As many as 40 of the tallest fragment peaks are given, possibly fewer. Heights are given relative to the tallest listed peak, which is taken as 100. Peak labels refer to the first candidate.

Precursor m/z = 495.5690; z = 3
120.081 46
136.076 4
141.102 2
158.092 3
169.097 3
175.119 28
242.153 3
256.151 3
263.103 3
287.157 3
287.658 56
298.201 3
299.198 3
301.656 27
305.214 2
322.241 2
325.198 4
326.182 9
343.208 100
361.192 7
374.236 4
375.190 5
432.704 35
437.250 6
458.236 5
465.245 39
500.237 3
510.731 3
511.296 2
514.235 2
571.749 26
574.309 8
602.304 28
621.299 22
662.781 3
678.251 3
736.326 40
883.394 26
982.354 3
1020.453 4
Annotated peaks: 175.119 = y1, 343.208 = y3, 458.236 = y4, 621.299 = y5, 736.326 = y6, 883.394 = y7, 1020.453 = y8, 510.731 = y8^2, 465.245 = b1, 602.304 = b2, 301.656 = b2^2, 375.190 = b3^2, 432.704 = b4^2, 514.235 = b5^2, 571.749 = b6^2, 158.092 = y1-NH3, 325.198 = y3-H2O, 326.182 = y3-NH3, 437.250 = a1, 574.309 = a2, 141.102 = int PA-CO, 169.097 = int PA, 263.103 = int FD, 120.081 = immonium F, 136.076 = immonium Y, 305.214 = whole tag
First choice: (+304.21)-C(+57.02)HFDYDPAR (secure)
Formula: C59[13C]7H94N16[15N]2O19S
Precursor mass error: +0.9 ppm
Intensity explained: 83%
Backbone bonds with an ion: 7 of 8
Protein match: MAGUK p55 subfamily member 2 (Mpp2, Q9WV34)
Protein positions: 232-240
Taxon: Mus musculus
Measured neutral mass: 1483.685 Da

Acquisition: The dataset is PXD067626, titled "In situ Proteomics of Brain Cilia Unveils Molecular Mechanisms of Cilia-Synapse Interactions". The analysed material came from Mus musculus. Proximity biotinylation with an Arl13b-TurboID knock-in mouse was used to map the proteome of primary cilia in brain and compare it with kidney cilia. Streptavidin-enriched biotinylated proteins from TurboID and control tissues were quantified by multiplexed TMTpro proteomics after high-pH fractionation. Conditions of this sample: extract: streptavidin-enriched biotinylated proteins; fraction: fraction 4. Proteins were cut into peptides with trypsin. Fragmented by HCD.